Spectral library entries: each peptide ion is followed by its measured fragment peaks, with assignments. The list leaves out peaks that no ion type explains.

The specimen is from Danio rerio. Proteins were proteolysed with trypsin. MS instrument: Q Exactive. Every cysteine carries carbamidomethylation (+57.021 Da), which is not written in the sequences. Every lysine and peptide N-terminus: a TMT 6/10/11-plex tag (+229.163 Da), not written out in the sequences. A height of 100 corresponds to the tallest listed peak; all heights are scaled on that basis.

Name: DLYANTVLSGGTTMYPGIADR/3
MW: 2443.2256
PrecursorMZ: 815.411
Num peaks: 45
136.076 24 imm. Y
155.082 19 PG internal
158.092 9 y(1)-NH3
175.119 67 y(1)
198.087 25 NT-H2O internal
201.124 8 TV internal
216.098 7 NT internal
230.170 10 whole tag
268.165 14 PGI internal
273.119 7 y(2)-NH3
339.203 8 PGIA internal
344.156 6 y(3)-NH3
345.197 34 b(1)
361.183 11 y(3)
430.286 12 a(2)
458.281 53 b(2)
474.268 5 y(4)
531.288 11 y(5)
593.350 15 a(3)
611.315 17 y(6)-NH3
621.345 100 b(3)
628.341 89 y(6)
664.388 7 a(4)
692.382 95 b(4)
773.394 5 y(7)-H2O
774.383 6 y(7)-NH3
778.429 9 a(5)
791.405 39 y(7)
806.424 92 b(5)
879.477 19 a(6)
889.461 71 b(6)-H2O
907.472 75 b(6)
922.445 26 y(8)
978.547 9 a(7)
988.530 15 b(7)-H2O
1006.541 28 b(7)
1023.493 21 y(9)
1119.625 11 b(8)
1124.533 7 y(10)
1181.561 10 y(11)
1238.584 21 y(12)
1307.603 10 y(13)-H2O
1325.615 26 y(13)
1421.685 6 y(14)-NH3
1438.700 12 y(14)
Est. probability: 99%